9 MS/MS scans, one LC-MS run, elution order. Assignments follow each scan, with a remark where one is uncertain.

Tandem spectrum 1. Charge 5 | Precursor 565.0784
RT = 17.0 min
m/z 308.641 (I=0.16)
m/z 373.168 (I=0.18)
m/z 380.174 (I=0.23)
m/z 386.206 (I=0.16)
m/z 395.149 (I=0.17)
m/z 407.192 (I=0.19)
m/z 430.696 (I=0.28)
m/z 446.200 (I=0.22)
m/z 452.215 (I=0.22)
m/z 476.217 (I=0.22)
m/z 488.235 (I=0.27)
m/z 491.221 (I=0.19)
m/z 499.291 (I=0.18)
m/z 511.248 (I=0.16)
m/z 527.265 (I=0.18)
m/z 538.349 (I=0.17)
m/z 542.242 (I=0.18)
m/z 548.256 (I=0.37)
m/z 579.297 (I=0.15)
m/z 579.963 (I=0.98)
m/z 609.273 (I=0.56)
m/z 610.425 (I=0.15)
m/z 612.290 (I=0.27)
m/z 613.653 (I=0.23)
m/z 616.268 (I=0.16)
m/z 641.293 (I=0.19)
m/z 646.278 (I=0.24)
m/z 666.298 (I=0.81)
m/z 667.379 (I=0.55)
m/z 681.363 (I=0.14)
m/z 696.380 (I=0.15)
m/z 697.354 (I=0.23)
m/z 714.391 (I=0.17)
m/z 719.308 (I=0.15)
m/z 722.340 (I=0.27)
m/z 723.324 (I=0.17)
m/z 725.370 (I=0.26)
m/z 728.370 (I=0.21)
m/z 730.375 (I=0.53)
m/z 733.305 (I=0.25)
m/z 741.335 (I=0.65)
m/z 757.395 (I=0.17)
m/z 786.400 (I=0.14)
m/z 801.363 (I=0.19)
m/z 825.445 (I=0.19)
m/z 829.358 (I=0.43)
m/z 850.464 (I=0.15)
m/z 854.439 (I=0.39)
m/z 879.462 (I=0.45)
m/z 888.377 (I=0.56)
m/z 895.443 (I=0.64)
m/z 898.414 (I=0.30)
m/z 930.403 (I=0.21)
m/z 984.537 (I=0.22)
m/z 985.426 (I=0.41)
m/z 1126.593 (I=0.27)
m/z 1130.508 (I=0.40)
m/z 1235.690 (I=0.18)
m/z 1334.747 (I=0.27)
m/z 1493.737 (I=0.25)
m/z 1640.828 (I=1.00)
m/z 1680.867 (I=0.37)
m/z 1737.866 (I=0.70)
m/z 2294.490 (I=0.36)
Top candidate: SGQSEDRQPVPGQQMTLKIEGDHGAR - probable, 90%
Modifications: none
Molecular formula: C115H189N39O42S
Bond coverage: 7 of 25
Organism: Homo sapiens
Assigned peaks:
542.242,internal PGQQM
579.963,y16^3
612.290,y6
723.324,y7-18
728.370,y13^2
741.335,y7
888.377,b8
985.426,b9
1640.828,y15
1737.866,y16

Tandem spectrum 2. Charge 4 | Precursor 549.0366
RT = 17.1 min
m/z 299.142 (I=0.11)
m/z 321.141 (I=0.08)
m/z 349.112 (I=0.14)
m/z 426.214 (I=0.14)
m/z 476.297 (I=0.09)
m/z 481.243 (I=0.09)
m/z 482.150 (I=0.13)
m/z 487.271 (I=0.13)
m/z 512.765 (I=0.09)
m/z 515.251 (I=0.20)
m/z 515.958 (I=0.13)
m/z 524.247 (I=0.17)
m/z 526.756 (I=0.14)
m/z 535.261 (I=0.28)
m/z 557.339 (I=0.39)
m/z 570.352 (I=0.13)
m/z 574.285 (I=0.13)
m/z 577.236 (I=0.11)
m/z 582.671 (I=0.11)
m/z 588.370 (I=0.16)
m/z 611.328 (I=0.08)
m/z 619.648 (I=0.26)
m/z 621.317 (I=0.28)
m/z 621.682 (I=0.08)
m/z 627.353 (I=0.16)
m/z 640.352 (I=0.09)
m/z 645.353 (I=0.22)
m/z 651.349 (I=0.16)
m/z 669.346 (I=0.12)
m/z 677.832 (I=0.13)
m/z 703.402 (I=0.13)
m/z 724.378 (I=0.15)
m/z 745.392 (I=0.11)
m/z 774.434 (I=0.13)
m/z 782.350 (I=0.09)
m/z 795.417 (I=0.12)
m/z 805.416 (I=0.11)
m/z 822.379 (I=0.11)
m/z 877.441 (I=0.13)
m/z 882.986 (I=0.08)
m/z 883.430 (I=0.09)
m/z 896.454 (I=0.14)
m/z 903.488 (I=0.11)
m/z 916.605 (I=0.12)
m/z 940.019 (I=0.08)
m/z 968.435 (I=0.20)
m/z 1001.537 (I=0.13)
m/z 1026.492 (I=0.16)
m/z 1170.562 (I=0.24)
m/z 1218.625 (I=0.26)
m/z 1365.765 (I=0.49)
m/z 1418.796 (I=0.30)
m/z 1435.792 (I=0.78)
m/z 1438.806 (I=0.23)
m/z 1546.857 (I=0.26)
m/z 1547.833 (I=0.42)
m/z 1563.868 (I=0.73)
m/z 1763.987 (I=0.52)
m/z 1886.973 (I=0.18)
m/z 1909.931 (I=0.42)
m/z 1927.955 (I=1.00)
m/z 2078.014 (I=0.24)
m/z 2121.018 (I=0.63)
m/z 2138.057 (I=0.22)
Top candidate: ENADSLQASLRPHADELKAK - probable, 90%
Modifications: none
Molecular formula: C92H153N29O33
Bond coverage: 7 of 19
Organism: Homo sapiens
Assigned peaks:
570.352,y5-18
588.370,y5
703.402,y6
774.434,y7
940.019,y17^2
1418.796,y13-17
1435.792,y13
1546.857,y14-17
1563.868,y14
1763.987,y16

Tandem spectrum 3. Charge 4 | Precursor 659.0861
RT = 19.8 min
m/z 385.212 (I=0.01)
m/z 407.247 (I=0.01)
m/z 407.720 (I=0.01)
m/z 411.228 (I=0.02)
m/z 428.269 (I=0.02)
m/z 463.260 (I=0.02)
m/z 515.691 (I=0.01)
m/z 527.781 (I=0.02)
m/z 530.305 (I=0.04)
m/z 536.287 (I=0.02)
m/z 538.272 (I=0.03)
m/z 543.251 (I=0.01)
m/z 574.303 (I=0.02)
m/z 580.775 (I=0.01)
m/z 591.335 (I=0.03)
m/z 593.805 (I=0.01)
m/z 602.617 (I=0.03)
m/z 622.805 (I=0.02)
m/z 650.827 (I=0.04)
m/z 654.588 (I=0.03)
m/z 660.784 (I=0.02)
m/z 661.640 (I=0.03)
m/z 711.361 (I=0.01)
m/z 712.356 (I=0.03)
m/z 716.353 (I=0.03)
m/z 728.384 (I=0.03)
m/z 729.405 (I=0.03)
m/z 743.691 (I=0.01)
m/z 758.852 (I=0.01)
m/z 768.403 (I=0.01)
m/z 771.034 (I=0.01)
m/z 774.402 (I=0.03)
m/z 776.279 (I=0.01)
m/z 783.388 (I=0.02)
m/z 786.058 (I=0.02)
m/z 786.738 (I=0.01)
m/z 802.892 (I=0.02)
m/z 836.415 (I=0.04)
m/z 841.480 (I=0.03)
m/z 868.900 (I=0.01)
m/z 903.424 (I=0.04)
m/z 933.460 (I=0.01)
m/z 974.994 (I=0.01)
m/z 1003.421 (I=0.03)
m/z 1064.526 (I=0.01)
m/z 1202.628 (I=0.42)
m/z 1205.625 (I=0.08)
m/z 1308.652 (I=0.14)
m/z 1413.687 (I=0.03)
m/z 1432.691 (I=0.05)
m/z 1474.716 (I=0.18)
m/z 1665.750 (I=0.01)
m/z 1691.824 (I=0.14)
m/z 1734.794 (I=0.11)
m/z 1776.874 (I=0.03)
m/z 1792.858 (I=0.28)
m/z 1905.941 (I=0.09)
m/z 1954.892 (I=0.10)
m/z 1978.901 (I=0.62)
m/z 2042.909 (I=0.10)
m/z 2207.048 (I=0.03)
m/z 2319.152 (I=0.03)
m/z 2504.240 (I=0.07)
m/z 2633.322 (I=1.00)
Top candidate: KWIYHLTEGSTDLRTEGRPDMK - probable, 90%
Modifications: none
Molecular formula: C115H181N33O36S
Bond coverage: 10 of 21
Organism: Homo sapiens
Assigned peaks:
428.269,b3
463.260,b7-17^2
527.781,b8-17^2
536.287,b8^2
574.303,b4-17
591.335,b4
650.827,y11-17^2
654.588,p-18^4
711.361,b5-17
716.353,b12^2
728.384,b5
786.058,b20^3
841.480,b6
933.460,y8
1202.628,y10
1413.687,b12-18
1691.824,y15
1792.858,y16
1905.941,y17
2319.152,y20
2633.322,p

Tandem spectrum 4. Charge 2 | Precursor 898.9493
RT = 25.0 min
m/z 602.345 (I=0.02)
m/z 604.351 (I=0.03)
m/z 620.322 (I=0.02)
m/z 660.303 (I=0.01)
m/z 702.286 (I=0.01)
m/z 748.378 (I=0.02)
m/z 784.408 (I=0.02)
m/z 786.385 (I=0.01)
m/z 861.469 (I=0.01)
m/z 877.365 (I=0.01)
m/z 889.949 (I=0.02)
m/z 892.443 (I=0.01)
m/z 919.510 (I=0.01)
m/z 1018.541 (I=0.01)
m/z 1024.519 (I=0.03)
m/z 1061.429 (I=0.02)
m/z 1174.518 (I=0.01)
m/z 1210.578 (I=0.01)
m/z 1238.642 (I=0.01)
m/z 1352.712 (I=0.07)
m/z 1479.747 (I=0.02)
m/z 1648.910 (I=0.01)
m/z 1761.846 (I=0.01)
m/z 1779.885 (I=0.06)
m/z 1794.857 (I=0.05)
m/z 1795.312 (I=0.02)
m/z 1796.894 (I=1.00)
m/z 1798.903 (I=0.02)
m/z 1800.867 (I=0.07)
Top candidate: DNSKNTLYLQMNSLR - probable, 90%
Modifications: none
Molecular formula: C75H125N23O26S
Bond coverage: 8 of 14
Assigned peaks:
620.322,y5
660.303,b6
748.378,y6
784.408,y13^2
861.469,y7
889.949,p-18^2
1024.519,y8
1238.642,y10
1352.712,y11
1796.894,p

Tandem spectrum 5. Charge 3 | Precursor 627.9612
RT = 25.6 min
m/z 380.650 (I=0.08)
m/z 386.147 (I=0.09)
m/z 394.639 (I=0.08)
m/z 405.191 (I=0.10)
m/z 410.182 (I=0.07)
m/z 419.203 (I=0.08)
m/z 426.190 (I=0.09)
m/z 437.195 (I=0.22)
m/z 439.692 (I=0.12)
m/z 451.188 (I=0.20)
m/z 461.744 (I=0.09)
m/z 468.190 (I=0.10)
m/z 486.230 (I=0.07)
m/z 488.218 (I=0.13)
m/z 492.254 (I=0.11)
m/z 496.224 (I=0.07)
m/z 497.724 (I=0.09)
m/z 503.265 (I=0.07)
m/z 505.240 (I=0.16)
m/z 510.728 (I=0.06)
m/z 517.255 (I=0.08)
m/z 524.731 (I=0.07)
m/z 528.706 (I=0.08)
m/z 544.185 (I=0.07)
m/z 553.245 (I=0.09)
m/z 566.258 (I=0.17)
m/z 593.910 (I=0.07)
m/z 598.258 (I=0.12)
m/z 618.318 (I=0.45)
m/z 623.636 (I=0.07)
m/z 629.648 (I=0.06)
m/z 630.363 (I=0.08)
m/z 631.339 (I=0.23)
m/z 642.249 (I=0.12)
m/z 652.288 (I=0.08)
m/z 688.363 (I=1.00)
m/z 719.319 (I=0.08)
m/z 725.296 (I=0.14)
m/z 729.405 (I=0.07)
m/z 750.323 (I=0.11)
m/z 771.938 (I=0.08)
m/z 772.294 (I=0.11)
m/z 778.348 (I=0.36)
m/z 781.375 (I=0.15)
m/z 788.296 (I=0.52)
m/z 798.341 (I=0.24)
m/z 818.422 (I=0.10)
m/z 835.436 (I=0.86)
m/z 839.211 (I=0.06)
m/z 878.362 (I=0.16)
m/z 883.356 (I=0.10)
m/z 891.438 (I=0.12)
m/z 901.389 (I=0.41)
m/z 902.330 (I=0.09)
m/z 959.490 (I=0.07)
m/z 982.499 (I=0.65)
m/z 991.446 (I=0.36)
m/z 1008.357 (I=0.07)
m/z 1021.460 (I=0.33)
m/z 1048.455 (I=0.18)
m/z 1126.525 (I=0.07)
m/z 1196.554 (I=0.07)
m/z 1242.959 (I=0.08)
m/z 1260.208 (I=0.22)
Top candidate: ADRDQYELLC(+57.02)LDNTR - probable, 90%
Modifications: carbamidomethylation on C10
Molecular formula: C77H124N24O29S
Bond coverage: 5 of 14
Organism: Homo sapiens
Assigned peaks:
439.692,b7^2
488.218,y4-17
496.224,b8^2
505.240,y4
618.318,y5
778.348,y6
878.362,b7
891.438,y7
991.446,b8

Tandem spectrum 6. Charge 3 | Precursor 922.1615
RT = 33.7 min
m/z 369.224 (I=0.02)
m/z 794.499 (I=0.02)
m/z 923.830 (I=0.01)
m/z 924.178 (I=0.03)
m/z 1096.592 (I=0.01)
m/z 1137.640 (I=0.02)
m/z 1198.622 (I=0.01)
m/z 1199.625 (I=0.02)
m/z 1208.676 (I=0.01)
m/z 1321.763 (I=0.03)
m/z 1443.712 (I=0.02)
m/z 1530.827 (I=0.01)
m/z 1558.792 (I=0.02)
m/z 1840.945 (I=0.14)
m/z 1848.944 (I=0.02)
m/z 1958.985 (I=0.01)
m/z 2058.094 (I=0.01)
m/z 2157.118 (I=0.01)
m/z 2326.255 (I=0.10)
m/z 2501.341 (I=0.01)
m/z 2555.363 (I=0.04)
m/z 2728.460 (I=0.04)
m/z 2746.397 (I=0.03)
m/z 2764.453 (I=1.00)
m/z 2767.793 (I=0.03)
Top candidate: AHGVDKVVAC(+57.02)TSAFLLWDPTKVPPR - probable, 90%
Modifications: carbamidomethylation on C10
Molecular formula: C126H198N34O34S
Bond coverage: 7 of 24
Organism: Homo sapiens
Assigned peaks:
369.224,y3
794.499,y7
1198.622,b22^2
1208.676,y10
1321.763,y11
1443.712,b14
1958.985,y17
2058.094,y18
2157.118,y19
2764.453,p

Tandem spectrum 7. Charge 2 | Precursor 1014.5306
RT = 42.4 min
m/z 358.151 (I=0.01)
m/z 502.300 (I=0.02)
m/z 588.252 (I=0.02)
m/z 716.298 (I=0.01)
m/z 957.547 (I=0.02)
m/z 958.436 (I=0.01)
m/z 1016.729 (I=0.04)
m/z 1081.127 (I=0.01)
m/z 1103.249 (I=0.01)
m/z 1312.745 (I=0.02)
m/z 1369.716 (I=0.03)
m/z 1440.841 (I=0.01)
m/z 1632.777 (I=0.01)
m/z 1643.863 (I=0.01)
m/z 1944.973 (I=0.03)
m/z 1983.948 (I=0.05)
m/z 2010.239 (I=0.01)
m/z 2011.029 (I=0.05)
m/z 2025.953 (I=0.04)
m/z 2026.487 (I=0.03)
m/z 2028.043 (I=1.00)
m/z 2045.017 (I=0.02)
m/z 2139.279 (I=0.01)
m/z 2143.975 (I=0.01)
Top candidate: GHYTEGAELIENVLEVVR - probable, 90%
Modifications: none
Molecular formula: C89H142N24O30
Bond coverage: 6 of 17
Organism: Homo sapiens
Assigned peaks:
358.151,b3
502.300,y4
588.252,b5
716.298,b7
957.547,y8
958.436,b9
1312.745,y11
2028.043,p

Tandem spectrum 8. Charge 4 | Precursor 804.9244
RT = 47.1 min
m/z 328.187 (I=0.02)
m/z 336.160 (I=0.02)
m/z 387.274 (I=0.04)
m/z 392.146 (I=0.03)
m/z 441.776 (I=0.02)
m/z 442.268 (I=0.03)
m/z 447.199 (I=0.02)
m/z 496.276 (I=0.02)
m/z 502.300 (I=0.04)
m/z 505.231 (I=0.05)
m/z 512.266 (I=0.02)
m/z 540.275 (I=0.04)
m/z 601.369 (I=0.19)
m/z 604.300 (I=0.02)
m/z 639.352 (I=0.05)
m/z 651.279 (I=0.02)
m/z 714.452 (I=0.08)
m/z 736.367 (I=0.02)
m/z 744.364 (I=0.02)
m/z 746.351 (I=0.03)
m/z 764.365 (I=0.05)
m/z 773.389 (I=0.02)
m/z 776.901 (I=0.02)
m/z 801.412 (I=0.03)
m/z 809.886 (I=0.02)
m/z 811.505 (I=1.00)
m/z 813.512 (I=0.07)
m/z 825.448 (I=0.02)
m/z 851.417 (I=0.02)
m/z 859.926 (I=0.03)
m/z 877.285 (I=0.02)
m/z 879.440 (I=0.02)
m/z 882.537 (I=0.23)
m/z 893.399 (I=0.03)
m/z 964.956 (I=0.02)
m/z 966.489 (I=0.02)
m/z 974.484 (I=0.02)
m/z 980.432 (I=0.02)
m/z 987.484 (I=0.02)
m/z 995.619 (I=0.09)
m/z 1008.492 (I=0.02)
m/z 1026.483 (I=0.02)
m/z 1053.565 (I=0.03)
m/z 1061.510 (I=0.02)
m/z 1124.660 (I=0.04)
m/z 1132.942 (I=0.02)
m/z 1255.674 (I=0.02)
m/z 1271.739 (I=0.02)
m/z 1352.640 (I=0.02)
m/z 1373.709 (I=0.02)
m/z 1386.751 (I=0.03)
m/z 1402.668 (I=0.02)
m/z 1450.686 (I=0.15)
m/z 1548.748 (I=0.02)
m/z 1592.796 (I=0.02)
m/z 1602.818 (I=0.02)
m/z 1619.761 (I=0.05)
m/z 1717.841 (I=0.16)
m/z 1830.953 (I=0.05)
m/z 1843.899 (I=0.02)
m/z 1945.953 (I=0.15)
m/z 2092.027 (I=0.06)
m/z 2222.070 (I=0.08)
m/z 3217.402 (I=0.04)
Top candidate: TFSEWLESVKENPAVIDFELAPIVDLVR - confident, 99%
Modifications: none
Molecular formula: C149H230N34O45
Bond coverage: 19 of 27
Organism: Homo sapiens
Assigned peaks:
328.187,internal VID
336.160,b3
387.274,y3
392.146,internal DFE
441.776,y8^2
496.276,internal PAVID
502.300,y4
505.231,internal IDFE
601.369,y5
604.300,b10^2
651.279,b5
714.452,y6
736.367,a6
746.351,b6-18
764.365,b6
809.886,b14^2
811.505,y7
882.537,y8
893.399,b7
964.956,b17-17^2
980.432,b8
995.619,y9
1061.510,b9-18
1124.660,y10
1271.739,y11
1386.751,y12
1450.686,b12
1717.841,b15
1830.953,b16
1945.953,b17
2222.070,b19

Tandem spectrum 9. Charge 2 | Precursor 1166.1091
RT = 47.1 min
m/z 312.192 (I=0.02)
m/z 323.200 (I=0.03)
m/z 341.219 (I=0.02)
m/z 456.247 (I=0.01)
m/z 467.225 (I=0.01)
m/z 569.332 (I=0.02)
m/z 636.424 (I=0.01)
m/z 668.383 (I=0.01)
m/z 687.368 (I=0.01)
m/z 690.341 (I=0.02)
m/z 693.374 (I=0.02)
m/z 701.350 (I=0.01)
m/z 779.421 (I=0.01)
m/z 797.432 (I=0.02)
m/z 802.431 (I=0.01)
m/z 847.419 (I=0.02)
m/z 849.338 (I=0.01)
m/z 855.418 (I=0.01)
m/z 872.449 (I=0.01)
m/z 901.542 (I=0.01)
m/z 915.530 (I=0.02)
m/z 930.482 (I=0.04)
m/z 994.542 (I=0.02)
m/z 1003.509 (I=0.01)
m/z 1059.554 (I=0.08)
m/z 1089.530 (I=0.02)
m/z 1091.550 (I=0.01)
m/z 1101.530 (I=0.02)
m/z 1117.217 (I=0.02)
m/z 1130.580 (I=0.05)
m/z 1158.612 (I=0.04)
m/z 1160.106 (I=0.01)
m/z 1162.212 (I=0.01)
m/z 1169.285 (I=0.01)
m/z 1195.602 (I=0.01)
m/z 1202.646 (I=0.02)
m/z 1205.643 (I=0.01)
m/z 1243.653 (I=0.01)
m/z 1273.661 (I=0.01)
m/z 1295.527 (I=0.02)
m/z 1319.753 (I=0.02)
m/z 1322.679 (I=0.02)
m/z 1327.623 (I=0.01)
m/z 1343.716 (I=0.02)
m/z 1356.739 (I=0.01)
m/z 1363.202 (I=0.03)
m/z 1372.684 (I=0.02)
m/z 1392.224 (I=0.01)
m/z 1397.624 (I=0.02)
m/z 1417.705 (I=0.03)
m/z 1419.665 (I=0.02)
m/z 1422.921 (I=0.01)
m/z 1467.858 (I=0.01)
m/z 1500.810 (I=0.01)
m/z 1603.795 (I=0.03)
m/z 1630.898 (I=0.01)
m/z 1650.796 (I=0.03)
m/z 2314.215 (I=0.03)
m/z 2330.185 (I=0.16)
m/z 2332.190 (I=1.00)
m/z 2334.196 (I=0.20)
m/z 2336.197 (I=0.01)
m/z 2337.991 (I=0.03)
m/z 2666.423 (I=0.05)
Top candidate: LGLALNFSVFYYEILNSPDR - possible, 60% or other - possible, 40%
Assigned peaks:
701.350,y6
915.530,b9
1089.530,y9-17
Probably mixed in: LNLLDLDYELAEQLDNIAEK (2+), giving b3 341.219, b5 569.332, y7 802.431, y11 1243.653, b11 1273.661, y14 1650.796

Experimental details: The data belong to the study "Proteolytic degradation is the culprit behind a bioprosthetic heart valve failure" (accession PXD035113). Biological source: Homo sapiens. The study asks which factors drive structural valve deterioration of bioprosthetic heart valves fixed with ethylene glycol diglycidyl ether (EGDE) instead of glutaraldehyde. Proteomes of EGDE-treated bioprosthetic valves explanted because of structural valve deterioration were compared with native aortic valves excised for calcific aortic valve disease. Protein digestion was performed with trypsin. Recorded on maXis.